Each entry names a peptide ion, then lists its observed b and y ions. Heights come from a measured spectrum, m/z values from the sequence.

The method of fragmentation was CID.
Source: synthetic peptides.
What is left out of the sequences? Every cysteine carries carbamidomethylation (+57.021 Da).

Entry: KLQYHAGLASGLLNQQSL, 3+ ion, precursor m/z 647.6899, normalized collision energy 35
219.134	7.7 y2
242.186	0.5 b2
267.158	0.1 b4(2+)
335.687	1.0 b5(2+)
347.193	3.0 y3
370.245	0.4 b3
371.206	2.8 b6(2+)
399.716	1.1 b7(2+)
456.259	6.5 b8(2+)
475.251	2.8 y4
491.777	15.1 b9(2+)
533.308	1.9 b4
535.293	11.6 b10(2+)
563.804	4.7 b11(2+)
589.294	15.6 y5
620.346	20.1 b12(2+)
670.367	1.1 b5
676.888	51.6 b13(2+)
702.378	6.8 y6
733.909	20.7 b14(2+)
741.404	1.7 b6
786.412	1.0 y15(2+)
797.939	35.0 b15(2+)
798.426	35.0 b7
815.462	1.5 y7
850.442	2.7 y16(2+)
861.968	100.0 b16(2+)
872.484	2.4 y8
905.484	40.2 b17(2+)
911.510	0.8 b8
959.516	3.0 y9
982.547	0.8 b9
1030.553	1.1 y10
1069.579	0.3 b10
1126.600	0.1 b11
1143.637	0.1 y11
1200.658	0.1 y12
1239.684	0.1 b12
1271.695	0.1 y13
1352.769	0.1 b13
1466.811	0.1 b14
1699.876	0.1 y16

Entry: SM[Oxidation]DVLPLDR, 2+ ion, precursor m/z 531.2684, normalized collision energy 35
175.119	1.7 y1
250.645	0.1 y4(2+)
290.146	2.0 y2
350.102	16.6 b3
356.721	0.1 y6(2+)
403.230	3.0 y3
414.235	0.7 y7(2+)
449.170	39.5 b4
487.752	1.9 y8(2+)
500.283	100.0 y4
562.254	43.1 b5
613.367	73.3 y5
659.307	0.9 b6
712.435	14.8 y6
772.391	1.6 b7
827.462	52.0 y7
887.418	1.9 b8
974.498	0.2 y8

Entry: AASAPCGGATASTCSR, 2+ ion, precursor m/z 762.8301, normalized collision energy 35
230.114	0.4 b3
262.151	0.4 y2
301.151	2.1 b4
398.203	0.6 b5
422.182	1.8 y3
427.195	0.1 y8(2+)
455.706	0.2 y9(2+)
484.217	0.1 y10(2+)
523.229	3.5 y4
558.234	1.4 b6
564.232	0.7 y11(2+)
610.261	8.6 y5
612.758	100.0 y12(2+)
615.255	1.3 b7
648.277	16.7 y13(2+)
672.277	1.2 b8
681.298	6.1 y6
691.793	10.4 y14(2+)
727.312	1.9 y15(2+)
743.314	2.4 b9
782.346	7.2 y7
844.362	2.8 b10
853.383	2.9 y8
910.405	4.2 y9
915.399	3.8 b11
967.426	9.9 y10
1002.431	1.5 b12
1103.479	0.6 b13
1127.457	3.1 y11
1224.510	33.8 y12
1263.509	0.4 b14
1295.547	0.3 y13
1350.541	0.9 b15
1382.579	0.2 y14

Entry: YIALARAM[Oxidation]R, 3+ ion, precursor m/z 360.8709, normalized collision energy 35
175.119	0.2 y1
197.099	0.1 y3(2+)
275.150	0.2 y4(2+)
277.155	17.7 b2
310.668	1.7 y5(2+)
322.154	0.4 y2
348.192	1.0 b3
367.211	2.2 y6(2+)
380.229	0.1 b7(2+)
402.729	100.0 y7(2+)
453.747	0.1 b8(2+)
459.271	6.0 y8(2+)
461.276	0.6 b4
532.313	0.1 b5
549.293	0.1 y4
733.414	0.1 y6
759.451	0.1 b7

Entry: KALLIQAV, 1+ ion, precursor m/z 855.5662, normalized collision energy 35
313.223	7.2 b3
317.182	1.5 y3
426.307	25.9 b4
430.266	1.5 y4
539.392	75.4 b5
543.350	2.9 y5
656.434	4.2 y6
667.450	43.9 b6
727.471	3.0 y7
738.487	100.0 b7

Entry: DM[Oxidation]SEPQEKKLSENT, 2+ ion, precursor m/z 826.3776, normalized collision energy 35
234.108	0.5 y2
263.070	8.8 b2
350.102	5.1 b3
363.151	1.4 y3
410.232	0.3 y7(2+)
450.183	4.0 y4
474.753	0.3 y8(2+)
479.144	11.2 b4
481.200	0.4 b8(2+)
545.248	3.9 b9(2+)
563.267	4.9 y5
587.309	42.6 y10(2+)
601.790	4.3 b10(2+)
645.306	3.5 b11(2+)
651.830	5.7 y11(2+)
691.362	26.7 y6
695.346	21.5 y12(2+)
704.256	3.8 b6
709.827	18.5 b12(2+)
766.849	41.0 b13(2+)
768.864	87.8 y13(2+)
819.457	7.1 y7
833.298	8.2 b7
948.500	10.8 y8
961.393	3.0 b8
1076.558	2.3 y9
1089.488	13.5 b9
1173.611	100.0 y10
1202.572	20.2 b10
1289.604	5.8 b11
1302.654	2.7 y11
1389.686	5.2 y12
1418.647	3.2 b12

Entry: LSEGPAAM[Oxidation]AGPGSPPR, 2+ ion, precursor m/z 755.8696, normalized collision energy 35
272.172	3.7 y2
330.166	0.6 b3
369.224	100.0 y3
387.187	3.3 b4
443.216	0.3 y9(2+)
456.257	11.6 y4
484.240	0.3 b5
513.278	3.2 y5
514.253	1.2 y11(2+)
555.277	7.5 b6
562.779	36.9 y12(2+)
591.290	34.3 y13(2+)
610.331	46.4 y6
626.314	13.4 b7
655.812	36.6 y14(2+)
667.352	49.4 y7
699.328	12.5 y15(2+)
738.389	49.2 y8
773.350	7.2 b8
844.387	15.5 b9
885.425	49.1 y9
901.408	16.1 b10
956.462	28.1 y10
998.461	0.7 b11
1027.499	4.3 y11
1055.483	6.0 b12
1124.552	50.2 y12
1142.515	58.7 b13
1181.573	9.2 y13
1239.567	1.5 b14
1310.616	1.3 y14
1336.620	0.8 b15
1397.648	0.1 y15

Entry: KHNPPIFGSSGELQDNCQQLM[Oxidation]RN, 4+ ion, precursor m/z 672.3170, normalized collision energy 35
218.602	0.3 y3(2+)
239.132	0.5 b4(2+)
266.161	1.6 b2
275.144	6.3 y4(2+)
287.658	0.8 b5(2+)
289.162	33.9 y2
297.833	0.5 b8(3+)
339.174	3.8 y5(2+)
344.200	7.0 b6(2+)
355.854	0.8 b10(3+)
374.861	0.6 b11(3+)
380.204	3.3 b3
403.203	5.4 y6(2+)
417.735	13.7 b7(2+)
417.875	13.7 b12(3+)
436.197	45.6 y3
446.245	5.8 b8(2+)
455.570	3.3 b13(3+)
477.257	1.3 b4
483.218	18.6 y7(2+)
489.761	4.9 b9(2+)
498.256	5.2 b14(3+)
533.277	17.0 b10(2+)
536.599	4.2 b15(3+)
540.240	10.4 y8(2+)
549.281	40.9 y4
561.788	5.6 b11(2+)
574.613	24.1 b16(3+)
597.753	16.2 y9(2+)
626.309	26.8 b12(2+)
627.956	42.9 b17(3+)
677.340	13.4 y5
682.852	18.8 b13(2+)
687.394	6.5 b6
713.329	34.5 b19(3+)
718.324	7.2 y11(2+)
746.881	50.1 b14(2+)
751.024	56.9 b20(3+)
782.846	9.3 y12(2+)
800.035	87.8 b21(3+)
804.394	30.4 b15(2+)
805.398	35.3 y6
811.357	14.0 y13(2+)
834.462	7.1 b7
852.069	100.0 b22(3+)
854.872	6.5 y14(2+)
861.416	44.8 b16(2+)
891.484	2.5 b8
898.389	4.7 y15(2+)
926.899	6.6 y16(2+)
941.431	27.7 b17(2+)
965.429	7.8 y7
978.516	1.4 b9
1000.433	3.7 y17(2+)
1005.460	18.5 b18(2+)
1056.975	0.5 y18(2+)
1065.548	0.9 b10
1069.490	31.7 b19(2+)
1079.472	4.5 y8
1105.502	0.1 y19(2+)
1122.569	0.3 b11
1126.032	5.9 b20(2+)
1194.499	4.4 y9
1199.549	0.6 b21(2+)
1251.612	0.5 b12
1279.579	0.1 y22(2+)
1322.558	0.4 y10
1364.696	0.2 b13
1435.642	0.1 y11
1492.754	0.1 b14
1621.706	0.1 y13
1721.824	0.1 b16

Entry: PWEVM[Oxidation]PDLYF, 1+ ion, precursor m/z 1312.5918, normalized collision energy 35
413.182	15.2 b3
442.234	0.6 y3
512.250	12.8 b4
557.261	0.5 y4
654.313	29.4 y5
659.286	67.8 b5
756.339	5.2 b6
801.349	19.8 y6
871.365	30.5 b7
900.417	6.0 y7
984.450	55.5 b8
1029.460	3.1 y8
1147.513	100.0 b9
1215.539	2.4 y9

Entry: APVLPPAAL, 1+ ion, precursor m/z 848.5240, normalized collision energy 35
268.166	0.1 b3
274.176	0.2 y3
371.229	4.1 y4
381.250	0.8 b4
468.282	100.0 y5
478.302	3.3 b5
575.355	0.9 b6
581.366	19.7 y6
646.392	9.4 b7
680.434	0.7 y7
717.429	35.3 b8
777.487	1.1 y8

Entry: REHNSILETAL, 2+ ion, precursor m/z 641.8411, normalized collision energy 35
203.139	2.2 y2
286.151	3.6 b2
304.187	5.9 y3
312.646	1.7 b5(2+)
369.188	4.2 b6(2+)
423.210	5.7 b3
425.730	7.1 b7(2+)
433.229	6.3 y4
490.251	43.2 b8(2+)
537.253	4.4 b4
540.775	100.0 b9(2+)
546.313	9.9 y5
563.791	5.8 y10(2+)
576.294	94.7 b10(2+)
624.285	28.5 b5
659.397	1.2 y6
737.369	26.2 b6
746.429	0.8 y7
850.453	29.8 b7
860.472	2.2 y8
979.496	23.7 b8
997.531	3.0 y9
1080.543	4.2 b9
1126.574	1.1 y10